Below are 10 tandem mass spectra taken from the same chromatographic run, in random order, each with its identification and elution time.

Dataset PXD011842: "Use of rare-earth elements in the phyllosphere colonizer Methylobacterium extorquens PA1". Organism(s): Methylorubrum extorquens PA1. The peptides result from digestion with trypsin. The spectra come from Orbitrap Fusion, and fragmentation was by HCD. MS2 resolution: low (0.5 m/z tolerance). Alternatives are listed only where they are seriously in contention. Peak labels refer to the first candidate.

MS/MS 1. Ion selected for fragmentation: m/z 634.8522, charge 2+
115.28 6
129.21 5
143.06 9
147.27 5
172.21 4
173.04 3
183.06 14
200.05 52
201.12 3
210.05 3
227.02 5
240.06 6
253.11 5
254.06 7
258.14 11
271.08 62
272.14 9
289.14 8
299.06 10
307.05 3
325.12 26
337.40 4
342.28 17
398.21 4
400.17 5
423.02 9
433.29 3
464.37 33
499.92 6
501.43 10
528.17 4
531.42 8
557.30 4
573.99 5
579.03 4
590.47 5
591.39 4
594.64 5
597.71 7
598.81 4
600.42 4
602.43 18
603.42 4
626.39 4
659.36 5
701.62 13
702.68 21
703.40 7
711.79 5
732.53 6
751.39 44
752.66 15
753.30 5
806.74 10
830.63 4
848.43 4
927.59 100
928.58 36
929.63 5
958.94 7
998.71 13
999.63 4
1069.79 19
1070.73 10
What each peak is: 927.59 (y9+), 271.08 (b3+), 200.05 (b2+), 928.58 (y9+ iso1), 464.37 (y9++), 325.12 (b4-NH3+), 1069.79 (y11+), 602.43 (y6+), 342.28 (b4+), 183.06 (b2-NH3+), 998.71 (y10+), 701.62 (y7+), 1070.73 (y11+ iso1), 531.42 (y5+), 254.06 (b3-NH3+), 499.92 (y10++), 253.11 (b3-H2O+), 603.42 (y6+ iso1), 172.21 (a2+), 999.63 (y10+ iso1), 830.63 (y8+)
Proposed peptide: AQAAPEVAVTGVR (prob. 99%)
Recorded at 39.2 min

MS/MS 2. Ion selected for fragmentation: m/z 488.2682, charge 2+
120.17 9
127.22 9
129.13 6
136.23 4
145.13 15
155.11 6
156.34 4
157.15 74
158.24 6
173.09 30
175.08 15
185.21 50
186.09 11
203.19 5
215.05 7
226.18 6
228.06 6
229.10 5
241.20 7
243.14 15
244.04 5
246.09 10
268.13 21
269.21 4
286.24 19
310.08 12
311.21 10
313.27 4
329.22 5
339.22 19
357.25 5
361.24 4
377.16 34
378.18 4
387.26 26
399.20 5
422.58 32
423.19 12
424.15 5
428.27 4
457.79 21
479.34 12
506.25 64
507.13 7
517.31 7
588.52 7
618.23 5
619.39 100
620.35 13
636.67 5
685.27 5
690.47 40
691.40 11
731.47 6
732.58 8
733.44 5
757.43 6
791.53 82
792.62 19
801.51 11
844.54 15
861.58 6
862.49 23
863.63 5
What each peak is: 619.39 (y5+), 791.53 (y7+), 157.15 (a2+), 506.25 (y4+), 185.21 (b2+), 690.47 (y6+), 377.16 (y3+), 387.26 (y7-H2O++), 862.49 (y8+), 268.13 (b3-H2O+), 339.22 (b4-H2O+), 286.24 (b3+), 792.62 (y7+ iso1), 844.54 (y8-H2O+), 175.08 (y1+), 620.35 (y5+ iso1), 479.34 (parent-H2O++), 801.51 (b8+), 691.40 (y6+ iso1), 246.09 (y2+), 507.13 (y4+ iso1), 357.25 (b4+), 863.63 (y8+ iso1), 378.18 (y3+ iso1)
Proposed peptide: LATALEMAR (prob. 99%)
Recorded at 41.9 min

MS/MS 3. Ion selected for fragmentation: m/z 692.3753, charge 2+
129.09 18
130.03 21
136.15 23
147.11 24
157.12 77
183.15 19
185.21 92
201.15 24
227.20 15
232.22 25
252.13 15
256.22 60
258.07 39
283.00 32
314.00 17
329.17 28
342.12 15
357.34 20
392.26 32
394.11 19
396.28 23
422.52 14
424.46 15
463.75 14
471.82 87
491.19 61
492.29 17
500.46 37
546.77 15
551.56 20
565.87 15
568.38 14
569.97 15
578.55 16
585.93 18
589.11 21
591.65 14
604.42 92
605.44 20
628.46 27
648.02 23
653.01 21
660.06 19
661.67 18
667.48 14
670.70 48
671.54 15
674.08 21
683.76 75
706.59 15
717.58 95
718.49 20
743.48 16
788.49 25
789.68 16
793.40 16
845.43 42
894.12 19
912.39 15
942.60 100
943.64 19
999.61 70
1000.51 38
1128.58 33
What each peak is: 942.60 (y9+), 717.58 (y6+), 185.21 (b2+), 604.42 (y5+), 471.82 (y9++), 157.12 (a2+ or y1-H2O+), 683.76 (parent-H2O++), 999.61 (y10+), 491.19 (y4+), 256.22 (b3+), 845.43 (y8+), 1000.51 (y10+ iso1), 500.46 (y10++), 1128.58 (y11+), 392.26 (y3+), 788.49 (y7+), 232.22 (y2+), 357.34 (a4+), 718.49 (y6+ iso1), 605.44 (y5+ iso1), 943.64 (y9+ iso1), 492.29 (y4+ iso1), 789.68 (y7+ iso1), 568.38 (a7+), 667.48 (b8+)
Proposed peptide: ALAEGPGAIIVC[+57.0215]GR (prob. 99%)
Recorded at 57.1 min

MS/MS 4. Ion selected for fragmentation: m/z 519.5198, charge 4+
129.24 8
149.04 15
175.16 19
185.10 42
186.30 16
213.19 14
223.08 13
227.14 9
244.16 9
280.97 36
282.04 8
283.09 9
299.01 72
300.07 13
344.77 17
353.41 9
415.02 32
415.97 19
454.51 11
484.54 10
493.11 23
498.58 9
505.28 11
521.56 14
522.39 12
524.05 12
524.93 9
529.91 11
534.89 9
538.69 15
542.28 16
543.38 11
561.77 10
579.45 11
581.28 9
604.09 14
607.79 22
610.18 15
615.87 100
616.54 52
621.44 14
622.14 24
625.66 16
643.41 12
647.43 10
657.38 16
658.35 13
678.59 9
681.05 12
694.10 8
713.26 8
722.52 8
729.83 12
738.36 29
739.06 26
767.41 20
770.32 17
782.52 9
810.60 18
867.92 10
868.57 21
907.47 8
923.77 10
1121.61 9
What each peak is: 615.87 (y16-H2O+++), 616.54 (y10-H2O++), 185.10 (a2+), 738.36 (y12++), 767.41 (b14++), 175.16 (y1+), 810.60 (y14++), 770.32 (y6+), 657.38 (y5+), 625.66 (y10++), 542.28 (y4+), 213.19 (b2+), 867.92 (y15++), 561.77 (y9++), 1121.61 (y9+), 907.47 (y7+)
Proposed peptide: IVQDGSPEKLTHLDGFYR (prob. 99%)
Recorded at 51.7 min

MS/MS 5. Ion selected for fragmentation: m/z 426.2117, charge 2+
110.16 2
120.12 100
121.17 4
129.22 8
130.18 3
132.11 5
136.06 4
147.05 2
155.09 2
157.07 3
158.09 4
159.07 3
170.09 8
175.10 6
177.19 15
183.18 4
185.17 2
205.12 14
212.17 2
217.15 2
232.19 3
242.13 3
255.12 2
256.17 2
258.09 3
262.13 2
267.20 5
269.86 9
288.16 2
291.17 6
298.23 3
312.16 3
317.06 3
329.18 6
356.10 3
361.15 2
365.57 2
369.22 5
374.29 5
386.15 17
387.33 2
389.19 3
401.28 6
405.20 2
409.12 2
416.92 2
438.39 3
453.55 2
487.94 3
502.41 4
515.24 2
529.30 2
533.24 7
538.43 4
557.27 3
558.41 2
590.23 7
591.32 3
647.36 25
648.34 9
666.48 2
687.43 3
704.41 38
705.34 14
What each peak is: 704.41 (y8+), 647.36 (y7+), 386.15 (y4+), 177.19 (a2+), 705.34 (y8+ iso1), 205.12 (b2+), 648.34 (y7+ iso1), 590.23 (y6+), 533.24 (y5+), 329.18 (y3+), 175.10 (y1+), 369.22 (y4-NH3+), 158.09 (y1-NH3+), 312.16 (y3-NH3+), 591.32 (y6+ iso1), 157.07 (y1-H2O+), 262.13 (b3+), 387.33 (y4+ iso1), 255.12 (y2-NH3+), 515.24 (y5-H2O+)
Proposed peptide: FGGGFGGPR (prob. 99%)
Recorded at 32.0 min

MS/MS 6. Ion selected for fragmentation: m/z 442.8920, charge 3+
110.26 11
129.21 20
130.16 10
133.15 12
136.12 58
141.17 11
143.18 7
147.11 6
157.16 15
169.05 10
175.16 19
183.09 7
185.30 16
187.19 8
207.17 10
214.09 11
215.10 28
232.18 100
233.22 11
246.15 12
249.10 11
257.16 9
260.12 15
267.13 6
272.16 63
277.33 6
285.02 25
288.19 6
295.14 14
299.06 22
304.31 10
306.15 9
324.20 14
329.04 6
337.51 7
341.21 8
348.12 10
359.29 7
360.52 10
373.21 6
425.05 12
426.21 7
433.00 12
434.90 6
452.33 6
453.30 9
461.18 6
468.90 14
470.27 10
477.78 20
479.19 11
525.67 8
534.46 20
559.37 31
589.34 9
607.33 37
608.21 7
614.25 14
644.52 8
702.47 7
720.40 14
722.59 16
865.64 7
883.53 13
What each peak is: 232.18 (a2+), 136.12 (imm Y), 607.33 (y5+ or b5+), 534.46 (y9++), 477.78 (y8++), 260.12 (b2+), 468.90 (y8-H2O++), 720.40 (y6+ or b6+), 324.20 (y3-NH3+), 883.53 (y7+), 133.15 (a1+), 304.31 (y5++ or b5++), 470.27 (y4+), 589.34 (b5-H2O+ or y5-H2O+), 341.21 (y3+), 147.11 (y1+), 373.21 (b3+), 267.13 (y2-NH3+), 452.33 (y4-H2O+)
Proposed peptide: C[+57.0215]VLAYIHEGHK (prob. 99%)
Recorded at 28.3 min

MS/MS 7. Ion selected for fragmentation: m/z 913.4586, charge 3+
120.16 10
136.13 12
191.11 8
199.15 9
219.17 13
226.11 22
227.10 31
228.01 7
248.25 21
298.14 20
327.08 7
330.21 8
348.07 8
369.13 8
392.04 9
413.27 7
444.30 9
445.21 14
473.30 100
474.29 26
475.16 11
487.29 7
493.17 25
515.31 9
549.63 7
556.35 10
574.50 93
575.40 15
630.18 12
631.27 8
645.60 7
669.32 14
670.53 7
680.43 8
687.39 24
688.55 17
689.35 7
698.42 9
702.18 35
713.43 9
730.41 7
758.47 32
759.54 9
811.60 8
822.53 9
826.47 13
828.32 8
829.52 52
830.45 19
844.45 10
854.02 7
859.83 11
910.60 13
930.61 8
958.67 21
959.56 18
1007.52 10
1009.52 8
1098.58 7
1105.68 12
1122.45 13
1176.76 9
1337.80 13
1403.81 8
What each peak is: 473.30 (y4+), 574.50 (y5+), 829.52 (y8+), 702.18 (y13++), 758.47 (y7+), 474.29 (y4+ iso1), 493.17 (b4+), 687.39 (y6+), 958.67 (y9+), 248.25 (y2+), 830.45 (y8+ iso1), 575.40 (y5+ iso1), 669.32 (b12++ or y6-H2O+), 1122.45 (b10+), 136.13 (imm Y), 1105.68 (y10+), 556.35 (y5-H2O+), 120.16 (imm F), 1007.52 (b9+), 1176.76 (y11+), 759.54 (y7+ iso1), 392.04 (b3+)
Proposed peptide: YDLTPQFAADLTPEAFEAAITPQTK (prob. 99%)
Recorded at 105.5 min

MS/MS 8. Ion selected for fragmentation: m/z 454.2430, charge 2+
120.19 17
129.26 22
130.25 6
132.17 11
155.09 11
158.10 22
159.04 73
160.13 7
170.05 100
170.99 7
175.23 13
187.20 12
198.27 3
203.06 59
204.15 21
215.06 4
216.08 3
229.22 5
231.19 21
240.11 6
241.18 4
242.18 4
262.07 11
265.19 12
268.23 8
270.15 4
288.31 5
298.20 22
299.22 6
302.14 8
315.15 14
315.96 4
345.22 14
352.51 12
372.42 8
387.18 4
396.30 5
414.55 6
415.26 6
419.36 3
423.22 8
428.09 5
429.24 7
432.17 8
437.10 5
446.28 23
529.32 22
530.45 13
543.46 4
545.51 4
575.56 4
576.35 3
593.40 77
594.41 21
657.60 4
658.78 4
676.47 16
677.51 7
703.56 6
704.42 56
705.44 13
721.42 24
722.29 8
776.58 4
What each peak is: 593.40 (y5+), 704.42 (y6-NH3+), 721.42 (y6+), 446.28 (y4+), 298.20 (b2-NH3+), 158.10 (y1-NH3+), 594.41 (y5+ iso1), 120.19 (imm F), 345.22 (y3+), 315.15 (b2+), 705.44 (y6-NH3+ iso1), 175.23 (y1+), 722.29 (y6+ iso1), 429.24 (y4-NH3+), 288.31 (y2+), 270.15 (y2-H2O+)
Proposed peptide: WQFTGLR (prob. 99%)
Recorded at 56.7 min

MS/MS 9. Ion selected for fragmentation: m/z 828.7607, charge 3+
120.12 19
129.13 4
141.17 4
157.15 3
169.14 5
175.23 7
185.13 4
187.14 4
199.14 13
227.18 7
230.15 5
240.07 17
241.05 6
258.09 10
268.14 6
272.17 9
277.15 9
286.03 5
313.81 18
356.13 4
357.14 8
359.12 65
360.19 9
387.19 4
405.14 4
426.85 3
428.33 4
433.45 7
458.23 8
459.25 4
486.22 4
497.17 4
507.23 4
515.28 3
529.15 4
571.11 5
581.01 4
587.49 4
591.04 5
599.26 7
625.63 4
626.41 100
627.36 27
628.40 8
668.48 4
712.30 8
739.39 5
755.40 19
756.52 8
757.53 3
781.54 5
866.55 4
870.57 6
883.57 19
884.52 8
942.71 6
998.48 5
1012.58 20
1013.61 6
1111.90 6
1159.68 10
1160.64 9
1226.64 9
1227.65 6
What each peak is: 626.41 (y6+), 359.12 (y3+), 627.36 (y6+ iso1), 1012.58 (y9+), 755.40 (y7+), 883.57 (y8+), 120.12 (imm F), 313.81 (y6++), 199.14 (a2+), 1159.68 (y10+), 272.17 (y2+), 360.19 (y3+ iso1), 1226.64 (b13+), 1160.64 (y10+ iso1), 458.23 (y4+), 884.52 (y8+ iso1), 756.52 (y7+ iso1), 712.30 (b7+), 599.26 (b6+), 175.23 (y1+), 227.18 (b2+), 1013.61 (y9+ iso1), 1227.65 (b13+ iso1), 870.57 (b9+), 998.48 (b11+), 356.13 (b3+), 157.15 (y1-H2O+)
Proposed peptide: LIEGGEISAAGLDVFEQEPAVSPR (prob. 99%)
Recorded at 88.2 min

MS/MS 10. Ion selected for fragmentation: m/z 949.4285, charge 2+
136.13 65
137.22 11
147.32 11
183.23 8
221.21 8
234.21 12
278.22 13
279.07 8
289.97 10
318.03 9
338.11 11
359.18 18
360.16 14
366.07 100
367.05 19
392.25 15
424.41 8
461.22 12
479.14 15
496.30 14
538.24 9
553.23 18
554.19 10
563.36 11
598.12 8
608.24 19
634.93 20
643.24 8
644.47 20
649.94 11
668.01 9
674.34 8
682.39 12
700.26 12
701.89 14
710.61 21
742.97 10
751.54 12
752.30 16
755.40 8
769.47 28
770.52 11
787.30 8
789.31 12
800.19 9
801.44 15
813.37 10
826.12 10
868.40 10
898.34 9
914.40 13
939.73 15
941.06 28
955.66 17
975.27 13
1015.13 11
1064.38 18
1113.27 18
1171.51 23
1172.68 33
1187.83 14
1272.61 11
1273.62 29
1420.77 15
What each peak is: 366.07 (b3+), 136.13 (imm Y), 769.47 (y7+), 1171.51 (y11+), 710.61 (y13++), 608.24 (b5-H2O+), 367.05 (b3+ iso1), 553.23 (y5+), 359.18 (y3+), 955.66 (y9+), 752.30 (y7-NH3+), 479.14 (b4+), 496.30 (y4+), 461.22 (b4-H2O+), 682.39 (y6+), 1272.61 (y12+), 770.52 (y7+ iso1), 147.32 (y1+), 338.11 (a3+), 868.40 (y8+)
Proposed peptide: SDYLFTSESVSEGHPDK (prob. 99%)
Recorded at 46.6 min